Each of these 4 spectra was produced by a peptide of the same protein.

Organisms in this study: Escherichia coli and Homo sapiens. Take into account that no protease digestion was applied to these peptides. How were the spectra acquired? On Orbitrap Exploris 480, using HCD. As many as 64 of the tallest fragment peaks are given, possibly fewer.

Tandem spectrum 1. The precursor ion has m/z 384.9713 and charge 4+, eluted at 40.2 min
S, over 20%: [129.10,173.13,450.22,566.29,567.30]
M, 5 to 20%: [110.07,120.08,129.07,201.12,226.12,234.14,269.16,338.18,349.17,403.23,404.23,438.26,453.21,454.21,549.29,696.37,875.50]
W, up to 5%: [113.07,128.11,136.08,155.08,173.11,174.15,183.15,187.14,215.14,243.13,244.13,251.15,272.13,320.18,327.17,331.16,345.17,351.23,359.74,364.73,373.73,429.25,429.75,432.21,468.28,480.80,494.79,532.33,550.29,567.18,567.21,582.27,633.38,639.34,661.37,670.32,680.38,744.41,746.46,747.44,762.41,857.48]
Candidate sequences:
- KKFGATLEIVTDKS: very strong
Assignments: {"y2": 234.14, "y3": 349.17, "y4": 450.22, "y5": 549.29, "y11^2": 567.30, "b2^2": 129.10, "b5": 532.33, "b6": 633.38, "b7": 746.46, "b7^2": 373.73, "b8": 875.50, "b8^2": 438.26, "b9^2": 494.79, "y3-18": 331.16, "y4-18": 432.21, "y13-17^2": 696.37, "b7-18^2": 364.73, "b8-18": 857.48, "b8-18^2": 429.25, "b8-17^2": 429.75, "internal-GA": 129.07, "internal-VT-28": 173.13, "internal-TL-28": 187.14, "internal-VT": 201.12, "internal-TL": 215.14, "internal-LE": 243.13, "internal-DK": 244.13, "internal-TDK-18": 327.17, "internal-TDK": 345.17, "internal-KFGA": 404.23, "imm. F": 120.08}

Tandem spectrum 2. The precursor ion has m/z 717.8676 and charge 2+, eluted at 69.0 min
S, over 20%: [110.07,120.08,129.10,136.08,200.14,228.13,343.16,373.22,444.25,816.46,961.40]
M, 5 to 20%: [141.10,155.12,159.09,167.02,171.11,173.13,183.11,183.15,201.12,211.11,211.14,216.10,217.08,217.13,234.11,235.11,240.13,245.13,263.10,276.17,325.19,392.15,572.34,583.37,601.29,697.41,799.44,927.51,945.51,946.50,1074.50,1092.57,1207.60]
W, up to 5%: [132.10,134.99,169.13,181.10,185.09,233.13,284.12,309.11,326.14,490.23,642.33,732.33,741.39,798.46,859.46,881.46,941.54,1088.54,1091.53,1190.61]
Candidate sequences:
- NIDFEPFKPINT: very strong
Assignments: {"y2": 234.11, "y4": 444.25, "y5": 572.34, "y7": 816.46, "y8": 945.51, "y9": 1092.57, "y10": 1207.60, "b2": 228.13, "b3": 343.16, "b4": 490.23, "b9": 1088.54, "y2-18": 216.10, "y2-17": 217.08, "y7-18": 798.46, "y7-17": 799.44, "y8-18": 927.51, "b2-17": 211.11, "b3-17": 326.14, "a2": 200.14, "internal-PI-28": 183.15, "internal-PI": 211.14, "internal-PF-28": 217.13, "internal-DF-28": 235.11, "internal-PF": 245.13, "internal-DF": 263.10, "internal-FK": 276.17, "internal-PIN": 325.19, "internal-PFK": 373.22, "internal-DFE": 392.15, "internal-PFKPIN": 697.41, "imm. F": 120.08}

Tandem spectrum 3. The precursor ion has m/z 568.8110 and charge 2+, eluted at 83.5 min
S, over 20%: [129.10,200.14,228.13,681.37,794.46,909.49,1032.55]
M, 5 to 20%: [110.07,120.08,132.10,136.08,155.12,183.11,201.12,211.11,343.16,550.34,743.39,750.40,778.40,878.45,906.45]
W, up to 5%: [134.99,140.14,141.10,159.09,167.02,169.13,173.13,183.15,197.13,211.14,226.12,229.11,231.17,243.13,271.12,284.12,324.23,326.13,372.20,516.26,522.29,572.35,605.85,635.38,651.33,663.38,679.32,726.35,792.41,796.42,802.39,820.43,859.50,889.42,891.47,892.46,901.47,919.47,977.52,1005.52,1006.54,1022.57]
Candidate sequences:
- NLDIMRYVL: very strong
Assignments: {"y1": 132.10, "y2": 231.17, "y5": 681.37, "y6": 794.46, "y7": 909.49, "y8": 1022.57, "b2": 228.13, "b3": 343.16, "b6": 743.39, "b6^2": 372.20, "b7": 906.45, "b8": 1005.52, "y7-18": 891.47, "y7-17": 892.46, "b2-17": 211.11, "b3-17": 326.13, "b7-17": 889.42, "a2": 200.14, "a7": 878.45, "a8": 977.52, "internal-DIMR": 516.26, "imm. Y": 136.08}

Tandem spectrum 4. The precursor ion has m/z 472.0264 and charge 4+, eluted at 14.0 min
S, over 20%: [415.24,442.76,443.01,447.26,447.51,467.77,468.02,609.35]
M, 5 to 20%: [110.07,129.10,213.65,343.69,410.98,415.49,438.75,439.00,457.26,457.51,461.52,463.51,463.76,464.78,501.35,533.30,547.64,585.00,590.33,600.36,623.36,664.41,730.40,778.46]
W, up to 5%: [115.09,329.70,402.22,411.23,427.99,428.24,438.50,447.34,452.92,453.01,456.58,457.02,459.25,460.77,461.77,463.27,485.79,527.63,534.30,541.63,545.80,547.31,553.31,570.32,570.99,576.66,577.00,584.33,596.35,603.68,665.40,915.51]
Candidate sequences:
- RLRMEKRHNYVRKV: very strong
Assignments: {"y4": 501.35, "y5": 664.41, "y6": 778.46, "y7": 915.51, "y9^2": 600.36, "y11^2": 730.40, "y13^3": 577.00, "b3^2": 213.65, "b5^2": 343.69, "b7^2": 485.79, "b12^3": 547.31, "precursor-17^4": 467.77, "imm. H": 110.07, "precursor-17^4+i": 468.02, "b12^3+i": 547.64}

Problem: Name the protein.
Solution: Eukaryotic peptide chain release factor subunit 1 (ETF1, P62495, Homo sapiens).

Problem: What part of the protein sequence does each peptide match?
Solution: NIDFEPFKPINT (111-122), RLRMEKRHNYVRKV (192-205), NLDIMRYVL (325-333), KKFGATLEIVTDKS (383-396).

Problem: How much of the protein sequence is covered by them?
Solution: The sequence coverage is 49 of 437 residues, equal to 11%.